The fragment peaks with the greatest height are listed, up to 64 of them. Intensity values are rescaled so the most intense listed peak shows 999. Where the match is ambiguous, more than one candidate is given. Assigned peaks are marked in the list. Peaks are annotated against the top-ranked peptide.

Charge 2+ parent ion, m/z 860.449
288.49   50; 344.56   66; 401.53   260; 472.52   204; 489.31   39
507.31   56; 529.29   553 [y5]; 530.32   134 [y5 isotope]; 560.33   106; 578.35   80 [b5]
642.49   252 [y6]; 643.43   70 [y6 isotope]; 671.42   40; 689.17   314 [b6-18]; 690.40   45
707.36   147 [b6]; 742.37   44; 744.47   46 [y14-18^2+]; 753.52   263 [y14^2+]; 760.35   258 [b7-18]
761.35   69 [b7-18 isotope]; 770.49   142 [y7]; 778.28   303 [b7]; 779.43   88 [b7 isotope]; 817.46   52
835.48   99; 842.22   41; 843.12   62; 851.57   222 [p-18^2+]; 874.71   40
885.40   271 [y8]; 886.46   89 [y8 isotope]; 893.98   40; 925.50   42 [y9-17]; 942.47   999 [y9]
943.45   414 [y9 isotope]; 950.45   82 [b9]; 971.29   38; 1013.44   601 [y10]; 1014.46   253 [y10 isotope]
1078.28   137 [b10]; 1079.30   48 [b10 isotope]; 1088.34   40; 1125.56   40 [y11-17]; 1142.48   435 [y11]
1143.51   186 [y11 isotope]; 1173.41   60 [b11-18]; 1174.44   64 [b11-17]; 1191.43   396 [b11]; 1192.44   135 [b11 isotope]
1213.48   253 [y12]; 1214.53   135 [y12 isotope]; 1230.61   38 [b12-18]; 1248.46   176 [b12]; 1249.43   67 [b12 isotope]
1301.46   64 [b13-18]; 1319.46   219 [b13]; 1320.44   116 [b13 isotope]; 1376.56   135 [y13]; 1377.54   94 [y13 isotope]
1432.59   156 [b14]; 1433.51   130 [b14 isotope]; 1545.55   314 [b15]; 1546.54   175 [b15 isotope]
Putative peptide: TLEYAEAGDQLGALIR
Chance of being right: 0.99
Other candidates: none in contention
Modified residues: none | Intensity explained: 88% | Bonds covered: 14 of 15 | Taxon: Bemisia tabaci | Neutral mass: 1718.883 Da

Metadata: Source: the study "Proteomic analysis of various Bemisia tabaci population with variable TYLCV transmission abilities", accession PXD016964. Sample species: Bemisia tabaci. Sample details: material: whole adult insects; medium: cotton seedlings. Peptides were generated by digestion with trypsin. Mass spectrometer used: LTQ Orbitrap Velos. Fragment masses are of low resolution, good to about 0.5 m/z.